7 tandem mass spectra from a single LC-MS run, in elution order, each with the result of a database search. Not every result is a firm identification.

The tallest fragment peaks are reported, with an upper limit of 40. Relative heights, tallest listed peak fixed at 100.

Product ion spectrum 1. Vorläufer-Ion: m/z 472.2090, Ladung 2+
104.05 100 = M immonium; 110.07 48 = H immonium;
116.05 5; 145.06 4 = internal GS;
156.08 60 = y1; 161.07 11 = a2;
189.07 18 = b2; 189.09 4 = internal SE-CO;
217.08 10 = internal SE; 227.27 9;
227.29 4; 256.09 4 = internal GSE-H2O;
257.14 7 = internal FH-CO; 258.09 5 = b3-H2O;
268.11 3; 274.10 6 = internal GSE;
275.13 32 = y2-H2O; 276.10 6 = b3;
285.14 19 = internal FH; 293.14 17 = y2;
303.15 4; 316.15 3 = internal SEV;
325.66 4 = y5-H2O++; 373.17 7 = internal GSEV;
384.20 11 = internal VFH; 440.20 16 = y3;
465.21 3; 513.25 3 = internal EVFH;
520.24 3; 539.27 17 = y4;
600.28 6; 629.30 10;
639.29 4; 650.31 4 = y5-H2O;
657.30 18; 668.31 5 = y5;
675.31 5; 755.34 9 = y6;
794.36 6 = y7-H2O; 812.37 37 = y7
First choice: MGSEVFHH [almost certain, 99%]
Calculated monoisotopic mass: 942.4018 Da | Error: +1.8 ppm

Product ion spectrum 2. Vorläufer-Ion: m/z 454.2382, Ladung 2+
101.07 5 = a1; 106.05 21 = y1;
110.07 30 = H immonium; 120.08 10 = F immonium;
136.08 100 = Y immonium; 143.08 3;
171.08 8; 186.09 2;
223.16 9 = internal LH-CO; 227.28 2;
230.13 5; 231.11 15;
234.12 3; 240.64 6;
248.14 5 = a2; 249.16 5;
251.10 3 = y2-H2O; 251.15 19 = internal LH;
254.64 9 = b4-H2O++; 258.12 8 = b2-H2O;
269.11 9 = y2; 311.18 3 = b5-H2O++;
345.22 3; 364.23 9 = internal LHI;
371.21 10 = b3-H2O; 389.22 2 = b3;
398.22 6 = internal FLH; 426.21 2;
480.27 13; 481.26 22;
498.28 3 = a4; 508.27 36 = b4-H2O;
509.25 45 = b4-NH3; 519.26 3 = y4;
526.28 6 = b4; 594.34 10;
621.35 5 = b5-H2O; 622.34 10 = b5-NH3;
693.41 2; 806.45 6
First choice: QFLHIYS [highly likely, 95%]
Calculated monoisotopic mass: 906.4600 Da | Error: +2.1 ppm

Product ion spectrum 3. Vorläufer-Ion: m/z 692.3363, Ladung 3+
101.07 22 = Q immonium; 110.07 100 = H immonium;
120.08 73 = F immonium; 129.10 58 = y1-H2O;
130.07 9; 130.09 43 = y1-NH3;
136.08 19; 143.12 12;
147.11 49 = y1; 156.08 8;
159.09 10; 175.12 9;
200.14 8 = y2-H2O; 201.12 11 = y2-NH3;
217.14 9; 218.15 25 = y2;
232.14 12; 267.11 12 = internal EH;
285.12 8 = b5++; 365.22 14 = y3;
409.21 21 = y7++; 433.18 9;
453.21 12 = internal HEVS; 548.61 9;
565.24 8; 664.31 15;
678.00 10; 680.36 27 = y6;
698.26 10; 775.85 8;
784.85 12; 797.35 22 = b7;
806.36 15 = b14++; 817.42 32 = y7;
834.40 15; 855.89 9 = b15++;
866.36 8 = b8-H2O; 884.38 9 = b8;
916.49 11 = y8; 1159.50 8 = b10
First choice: [Carbamyl]-TTGEHEVSFQVHSEVFAK [highly likely, 85%]
Calculated monoisotopic mass: 2073.9756 Da | Error: +5.5 ppm

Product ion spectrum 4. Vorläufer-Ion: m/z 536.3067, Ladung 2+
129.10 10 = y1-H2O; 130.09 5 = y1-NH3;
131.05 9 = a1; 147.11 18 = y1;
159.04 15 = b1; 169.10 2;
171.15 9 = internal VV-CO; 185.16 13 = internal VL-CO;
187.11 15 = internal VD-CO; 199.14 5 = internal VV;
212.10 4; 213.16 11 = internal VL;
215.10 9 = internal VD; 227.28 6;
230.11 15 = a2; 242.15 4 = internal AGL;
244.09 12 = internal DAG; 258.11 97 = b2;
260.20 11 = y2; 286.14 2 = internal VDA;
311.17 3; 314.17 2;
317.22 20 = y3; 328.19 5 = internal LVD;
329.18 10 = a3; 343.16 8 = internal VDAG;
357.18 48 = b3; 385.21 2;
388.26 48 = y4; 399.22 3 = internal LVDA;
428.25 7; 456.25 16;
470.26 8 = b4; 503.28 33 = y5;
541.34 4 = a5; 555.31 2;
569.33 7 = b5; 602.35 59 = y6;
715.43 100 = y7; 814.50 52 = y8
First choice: [Carbamyl]-DVVLVDAGLK [highly likely, 90%]
Calculated monoisotopic mass: 1070.5972 Da | Error: +1.6 ppm

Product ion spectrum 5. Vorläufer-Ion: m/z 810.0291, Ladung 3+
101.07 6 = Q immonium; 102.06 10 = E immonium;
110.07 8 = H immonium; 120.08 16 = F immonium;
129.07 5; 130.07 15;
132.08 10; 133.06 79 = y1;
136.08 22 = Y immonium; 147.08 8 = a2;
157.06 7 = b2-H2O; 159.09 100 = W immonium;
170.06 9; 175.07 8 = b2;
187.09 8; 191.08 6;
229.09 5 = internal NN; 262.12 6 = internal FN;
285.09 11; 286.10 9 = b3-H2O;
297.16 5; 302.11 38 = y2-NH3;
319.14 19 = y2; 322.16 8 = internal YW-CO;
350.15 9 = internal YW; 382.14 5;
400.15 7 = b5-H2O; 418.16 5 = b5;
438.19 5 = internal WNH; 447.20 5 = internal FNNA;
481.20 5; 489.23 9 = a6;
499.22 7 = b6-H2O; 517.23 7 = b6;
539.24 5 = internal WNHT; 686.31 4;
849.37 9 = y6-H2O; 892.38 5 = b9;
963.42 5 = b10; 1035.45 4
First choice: SSEGGVFNNAAQVWNHTFYWN [highly likely, 90%]
Calculated monoisotopic mass: 2427.0669 Da | Error: -0.6 ppm

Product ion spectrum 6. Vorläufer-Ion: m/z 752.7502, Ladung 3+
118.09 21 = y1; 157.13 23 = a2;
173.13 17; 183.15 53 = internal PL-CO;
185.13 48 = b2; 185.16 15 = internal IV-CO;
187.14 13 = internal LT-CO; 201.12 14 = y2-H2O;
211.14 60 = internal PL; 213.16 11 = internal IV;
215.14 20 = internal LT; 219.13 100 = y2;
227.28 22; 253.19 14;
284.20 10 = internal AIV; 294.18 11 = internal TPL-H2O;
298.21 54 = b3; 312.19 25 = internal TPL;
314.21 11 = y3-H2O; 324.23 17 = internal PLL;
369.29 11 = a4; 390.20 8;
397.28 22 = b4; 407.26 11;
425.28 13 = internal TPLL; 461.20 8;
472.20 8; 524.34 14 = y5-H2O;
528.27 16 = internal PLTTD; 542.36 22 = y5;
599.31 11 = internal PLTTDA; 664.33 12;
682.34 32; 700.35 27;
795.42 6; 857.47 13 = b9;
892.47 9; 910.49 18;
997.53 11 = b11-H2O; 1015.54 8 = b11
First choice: LAIVSTSNAGTPLTTDATPLLTV [highly likely, 90%]
Calculated monoisotopic mass: 2255.2260 Da | Error: +1.2 ppm

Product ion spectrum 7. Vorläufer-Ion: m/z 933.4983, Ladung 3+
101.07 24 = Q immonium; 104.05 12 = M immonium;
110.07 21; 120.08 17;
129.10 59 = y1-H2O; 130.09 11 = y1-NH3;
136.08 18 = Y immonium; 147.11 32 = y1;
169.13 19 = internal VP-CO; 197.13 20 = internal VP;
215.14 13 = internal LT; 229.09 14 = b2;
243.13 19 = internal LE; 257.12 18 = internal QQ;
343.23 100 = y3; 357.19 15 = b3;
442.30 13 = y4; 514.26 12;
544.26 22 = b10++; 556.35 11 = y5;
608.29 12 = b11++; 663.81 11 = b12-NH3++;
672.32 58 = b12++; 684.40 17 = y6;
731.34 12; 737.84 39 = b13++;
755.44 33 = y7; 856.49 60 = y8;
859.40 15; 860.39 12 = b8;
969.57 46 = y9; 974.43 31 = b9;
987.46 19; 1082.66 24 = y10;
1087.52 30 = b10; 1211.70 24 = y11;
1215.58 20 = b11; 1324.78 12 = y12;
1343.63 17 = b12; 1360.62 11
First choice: [Carbamyl]-GQKPGEGYNIQQMLEILTAQNVPVK [more likely than not, 75%]

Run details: For digestion, trypsin was used. MS/MS fragmentation: HCD.